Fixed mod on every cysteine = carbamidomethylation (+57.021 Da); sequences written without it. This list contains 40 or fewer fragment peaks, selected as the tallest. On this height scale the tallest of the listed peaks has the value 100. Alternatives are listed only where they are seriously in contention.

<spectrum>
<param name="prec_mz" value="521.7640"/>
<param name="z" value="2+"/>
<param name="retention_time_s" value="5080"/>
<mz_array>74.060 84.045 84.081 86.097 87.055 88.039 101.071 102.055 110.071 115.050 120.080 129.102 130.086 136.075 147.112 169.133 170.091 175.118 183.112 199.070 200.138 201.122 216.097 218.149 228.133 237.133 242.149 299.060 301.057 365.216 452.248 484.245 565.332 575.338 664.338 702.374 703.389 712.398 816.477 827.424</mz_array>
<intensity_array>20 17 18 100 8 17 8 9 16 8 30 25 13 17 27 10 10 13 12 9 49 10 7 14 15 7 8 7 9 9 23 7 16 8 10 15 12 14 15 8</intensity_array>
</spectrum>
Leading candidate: GGTDFISFAK
Match confidence: 99%
Competing matches: none close
Modifications: none; Molecular formula: C48H71N11O15; Monoisotopic mass: 1041.5131 Da; Error: +0.3 ppm; Matched intensity: 65%; Backbone bonds with an ion: 8 of 9; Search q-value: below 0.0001; Source protein: Deoxyribonuclease-2-alpha (dnase2, A0A671WFH6); Position in protein: 237-246; Observed mass: 1041.513 Da
Fragment assignments: imm. T 74.060, imm. K-NH3 84.081, imm. L/I 86.097, a2 87.055, imm. D 88.039, b2 115.050, imm. F 120.080, y1-H2O 129.102, y1-NH3 130.086, y1 147.112, y2-H2O 200.138, y2-NH3 201.122, b3 216.097, y2 218.149, y3 365.216, y4 452.248, y9-H2O 2+ 484.245, y5 565.332, y6 712.398, y7 827.424

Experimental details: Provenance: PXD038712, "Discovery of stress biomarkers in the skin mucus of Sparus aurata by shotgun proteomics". Source organism: Sparus aurata. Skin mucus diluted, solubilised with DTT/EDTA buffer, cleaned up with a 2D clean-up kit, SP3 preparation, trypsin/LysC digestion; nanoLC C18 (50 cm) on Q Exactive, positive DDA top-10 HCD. Experimental condition: material: skin mucus; treatment: hypoxia. The protease used was trypsin. Source instrument: Q Exactive.